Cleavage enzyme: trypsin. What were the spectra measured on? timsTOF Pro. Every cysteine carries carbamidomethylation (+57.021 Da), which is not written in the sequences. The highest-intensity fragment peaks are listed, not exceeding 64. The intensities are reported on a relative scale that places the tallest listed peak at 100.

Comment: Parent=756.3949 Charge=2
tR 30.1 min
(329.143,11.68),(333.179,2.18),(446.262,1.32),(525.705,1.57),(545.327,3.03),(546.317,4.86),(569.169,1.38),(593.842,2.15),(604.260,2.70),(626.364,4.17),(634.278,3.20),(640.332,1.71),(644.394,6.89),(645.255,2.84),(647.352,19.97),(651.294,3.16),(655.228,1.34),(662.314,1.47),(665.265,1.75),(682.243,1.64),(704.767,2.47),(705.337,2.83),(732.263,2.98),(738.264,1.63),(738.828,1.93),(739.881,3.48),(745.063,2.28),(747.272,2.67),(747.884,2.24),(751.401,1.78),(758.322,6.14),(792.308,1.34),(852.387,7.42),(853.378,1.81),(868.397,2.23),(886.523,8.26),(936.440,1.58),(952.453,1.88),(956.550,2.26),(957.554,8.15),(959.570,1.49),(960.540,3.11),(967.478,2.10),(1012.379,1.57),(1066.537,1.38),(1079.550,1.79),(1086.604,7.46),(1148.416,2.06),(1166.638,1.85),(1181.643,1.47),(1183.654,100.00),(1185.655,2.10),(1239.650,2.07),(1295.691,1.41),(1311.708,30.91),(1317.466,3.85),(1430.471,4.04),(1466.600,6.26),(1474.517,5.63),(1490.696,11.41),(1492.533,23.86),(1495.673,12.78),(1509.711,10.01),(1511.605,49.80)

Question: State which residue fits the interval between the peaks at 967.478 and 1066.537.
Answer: The spacing of 99.059 matches valine (V), whose residue mass is 99.068.

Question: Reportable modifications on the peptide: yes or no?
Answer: No, none.

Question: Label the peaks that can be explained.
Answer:
b(3)	329.143
y(3)	333.179
y(4)	446.262
y(5)	545.327
y(6)	644.394
y(12)-H2O++	647.352
prec-NH3++	747.884
b(8)	868.397
y(8)	886.523
y(9)	957.554
b(9)	967.478
b(10)	1066.537
y(10)	1086.604
y(11)-NH3	1166.638
y(11)	1183.654
y(12)	1311.708

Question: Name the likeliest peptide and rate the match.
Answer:
1) AEQPEAELVVLGEK | 99%

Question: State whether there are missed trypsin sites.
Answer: No, none.

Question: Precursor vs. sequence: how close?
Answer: Computed m/z 756.4012, giving -8.4 ppm error.